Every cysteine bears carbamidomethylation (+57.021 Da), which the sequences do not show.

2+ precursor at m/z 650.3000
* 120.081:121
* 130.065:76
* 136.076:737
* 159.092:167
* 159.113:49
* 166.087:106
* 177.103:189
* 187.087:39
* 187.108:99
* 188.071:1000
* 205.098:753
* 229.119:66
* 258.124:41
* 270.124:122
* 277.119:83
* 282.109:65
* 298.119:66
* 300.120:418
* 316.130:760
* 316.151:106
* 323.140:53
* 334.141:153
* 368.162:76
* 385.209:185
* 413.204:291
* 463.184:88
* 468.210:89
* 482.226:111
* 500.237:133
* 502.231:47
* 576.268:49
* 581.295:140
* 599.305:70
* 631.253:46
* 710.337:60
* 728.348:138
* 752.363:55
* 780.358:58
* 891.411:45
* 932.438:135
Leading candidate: GFYPSDISVEW [90%]
Modifications: none; Formula: C62H82N12O19; Theoretical neutral mass: 1298.5819 Da; Precursor mass error: +2.7 ppm; Protein's organism: Homo sapiens; Precursor neutral mass: 1298.585 Da; Residues the ladder does not order: G1-F2, P4-I7, S8-V9, E10-W11
Labelled peaks:
316.130 → y2-H2O
205.098 → b2
136.076 → Y immonium
300.120 → int. PSD
413.204 → int. PSDI
177.103 → a2
159.092 → W immonium
334.141 → y2
932.438 → y8
500.237 → int. PSDIS
120.081 → F immonium
316.151 → int. SDI
187.108 → int. SV
463.184 → int. YPSD
368.162 → b3
599.305 → int. PSDISV
229.119 → int. DI
282.109 → int. PSD-H2O
780.358 → b7
752.363 → a7
159.113 → int. SV-CO
502.231 → y4-H2O
187.087 → b2-H2O

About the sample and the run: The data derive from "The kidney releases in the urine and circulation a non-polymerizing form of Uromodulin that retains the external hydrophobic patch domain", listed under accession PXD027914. The sample derives from Homo sapiens. Sample conditions: method: Orbitrap Fusion Lumos, chymotrypsin digest, EThcD. Protease for the digest: chymotrypsin. Fragmentation was carried out by HCD.